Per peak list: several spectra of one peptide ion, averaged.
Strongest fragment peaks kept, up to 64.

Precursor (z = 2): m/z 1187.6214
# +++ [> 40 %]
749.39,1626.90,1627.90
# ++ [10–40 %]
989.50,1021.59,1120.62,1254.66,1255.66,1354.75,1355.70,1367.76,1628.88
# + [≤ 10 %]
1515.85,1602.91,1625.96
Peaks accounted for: b7-H2O (989.50); b8 (1120.62); y10 (1254.66); y10 isotope (1255.66); b10 (1354.75); b10 isotope (1355.70); y11 (1367.76); b11 (1626.90); b11 isotope (1627.90)
Top candidate: [iTRAQ4plex]-QVQC[Carbamidomethyl]ISFIAYK[iTRAQ4plex]PPSFTEA
ID confidence: tentative, 60%

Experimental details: Derived from Arabidopsis thaliana. Fragmentation mode: CID. Expect fragment mass errors of up to 0.5 m/z.